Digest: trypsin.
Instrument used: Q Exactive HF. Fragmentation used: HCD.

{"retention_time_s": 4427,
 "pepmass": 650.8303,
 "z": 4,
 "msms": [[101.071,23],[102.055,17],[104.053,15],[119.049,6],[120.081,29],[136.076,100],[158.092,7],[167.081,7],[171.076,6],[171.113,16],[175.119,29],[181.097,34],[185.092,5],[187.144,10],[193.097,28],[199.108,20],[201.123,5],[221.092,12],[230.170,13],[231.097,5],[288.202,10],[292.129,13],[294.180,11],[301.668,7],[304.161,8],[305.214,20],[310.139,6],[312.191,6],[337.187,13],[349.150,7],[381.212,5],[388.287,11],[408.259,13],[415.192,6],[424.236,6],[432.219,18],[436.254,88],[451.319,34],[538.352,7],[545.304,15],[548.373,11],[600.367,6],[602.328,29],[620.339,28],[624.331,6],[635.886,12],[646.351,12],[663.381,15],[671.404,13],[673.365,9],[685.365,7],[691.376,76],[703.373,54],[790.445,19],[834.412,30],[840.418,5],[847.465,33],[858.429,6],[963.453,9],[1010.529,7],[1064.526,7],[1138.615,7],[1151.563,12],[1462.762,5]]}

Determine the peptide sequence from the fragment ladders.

Precursor: m/z 650.8303; charge: 4+; neutral mass: 2599.292 Da.

For the y series, read from the C-terminus and start from water plus a proton (19.018):
y1 175.119: +156.101 = R
y2 304.161: +129.042 = E
y3 432.219: +128.058 = Q
y4 545.304: +113.085 = L/I
y5 646.351: +101.047 = T
y6 703.373: +57.022 = G
y7 834.412: +131.039 = M
y8 963.453: +129.041 = E
Remainder from the last y ion to MH+: 1636.85 = a gap of unknown composition

The b ladder begins at 1.007 (a proton) and is read from the N-terminus:
b1 436.254: +435.247 = M with the terminal +304.21
b3 620.339: +184.085 = perhaps P + S (order unknown)
b4 691.376: +71.037 = A
b5 790.445: +99.069 = V
b6 847.465: +57.020 = G
b7 1010.529: +163.064 = Y

Given the precursor mass, the b ion at 1010.529 and the y ion at 963.453 break bonds that are 627.32 apart: a gap of unknown composition

These singly charged ions give only part of the sequence: [TMTpro]-M<gap 184.085>AVGY<gap 627.32>EMGTLQER. L stands for leucine or isoleucine, which have the same mass.

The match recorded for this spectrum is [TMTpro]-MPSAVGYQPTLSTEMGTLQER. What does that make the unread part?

184.085: PS, 184.085 by calculation
627.32: QPTLST, 627.323 by calculation
Total: 2599.295 Da calculated, 2599.292 Da from the precursor.

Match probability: 0.99
What each peak is: 101.071 imm(Q); 102.055 imm(E); 104.053 imm(M); 136.076 imm(Y); 158.092 y1-NH3; 167.081 PS-H2O internal; 171.113 AV internal; 175.119 y1; 181.097 PT-H2O internal; 185.092 PS internal; 193.097 GY-CO internal; 199.108 PT internal; 201.123 LS internal; 221.092 GY internal; 231.097 TE internal; 292.129 YQ internal; 294.180 PTL-H2O internal; 304.161 y2; 305.214 tag ion; 312.191 PTL internal; 349.150 GYQ internal; 408.259 a1; 415.192 y3-NH3; 432.219 y3; 436.254 b1; 545.304 y4; 602.328 b3-H2O; 620.339 b3; 646.351 y5; 663.381 a4; 673.365 b4-H2O; 685.365 y6-H2O; 691.376 b4; 703.373 y6; 790.445 b5; 834.412 y7; 847.465 b6; 963.453 y8; 1010.529 b7